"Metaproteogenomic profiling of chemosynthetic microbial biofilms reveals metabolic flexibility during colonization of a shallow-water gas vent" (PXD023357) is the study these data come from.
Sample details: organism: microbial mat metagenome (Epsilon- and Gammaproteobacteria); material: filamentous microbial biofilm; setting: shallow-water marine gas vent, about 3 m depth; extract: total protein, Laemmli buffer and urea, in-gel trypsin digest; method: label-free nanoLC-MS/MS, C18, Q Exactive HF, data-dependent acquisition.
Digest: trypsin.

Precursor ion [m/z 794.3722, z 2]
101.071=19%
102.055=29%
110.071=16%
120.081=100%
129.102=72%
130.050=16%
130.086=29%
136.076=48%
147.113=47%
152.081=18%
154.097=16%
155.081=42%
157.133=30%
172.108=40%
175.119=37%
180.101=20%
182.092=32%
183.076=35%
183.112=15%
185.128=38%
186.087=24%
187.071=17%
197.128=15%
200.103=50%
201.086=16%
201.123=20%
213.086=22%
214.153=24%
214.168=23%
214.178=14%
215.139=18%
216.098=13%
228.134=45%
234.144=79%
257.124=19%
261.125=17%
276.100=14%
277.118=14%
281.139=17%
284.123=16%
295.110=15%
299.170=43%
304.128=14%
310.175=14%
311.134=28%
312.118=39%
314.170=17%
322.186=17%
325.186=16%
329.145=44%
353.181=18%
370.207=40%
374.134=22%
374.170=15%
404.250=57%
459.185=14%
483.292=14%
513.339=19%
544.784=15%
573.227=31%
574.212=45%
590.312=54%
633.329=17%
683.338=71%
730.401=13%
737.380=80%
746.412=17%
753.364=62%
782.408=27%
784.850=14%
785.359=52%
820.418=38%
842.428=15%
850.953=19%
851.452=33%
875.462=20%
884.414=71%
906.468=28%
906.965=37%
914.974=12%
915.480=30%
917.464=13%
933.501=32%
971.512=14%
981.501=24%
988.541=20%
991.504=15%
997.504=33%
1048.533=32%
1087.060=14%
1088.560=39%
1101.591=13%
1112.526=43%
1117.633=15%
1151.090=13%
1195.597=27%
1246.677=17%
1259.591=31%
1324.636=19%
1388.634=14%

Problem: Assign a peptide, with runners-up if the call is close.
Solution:
1. QAEFDIM[Oxidation]FGEGISK | 99%

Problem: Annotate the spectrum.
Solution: 120.081 (Imm-F) | 737.380 (y7) | 234.144 (y2) | 129.102 (y1-H2O) | 884.414 (y8) | 404.250 (y4) | 590.312 (y6) | 785.359 (parent-H2O^2) | 200.103 (b2) | 147.113 (y1) | 574.212 (b5-NH3) | 329.145 (b3) | 1112.526 (y10) | 172.108 (a2) | 312.118 (b3-NH3) | 820.418 (y8-CH4SO) | 183.076 (b2-NH3) | 997.504 (y9) | 1048.533 (y10-CH4SO) | 182.092 (b2-H2O) | 933.501 (y9-CH4SO) | 1259.591 (y11) | 573.227 (b5-H2O) | 130.086 (y1-NH3) | 102.055 (Imm-E) | 311.134 (b3-H2O) | 1195.597 (y11-CH4SO) | 101.071 (a1) | 1324.636 (y12-CH4SO) | 1388.634 (y12) | 459.185 (b4-NH3)

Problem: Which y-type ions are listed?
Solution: y1, y2, y4, y6, y7, y8, y9, y10, y11 and y12.

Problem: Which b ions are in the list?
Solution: b2 and b3.

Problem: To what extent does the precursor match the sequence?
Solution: Error in ppm: +0.7 (calculated m/z 794.3716).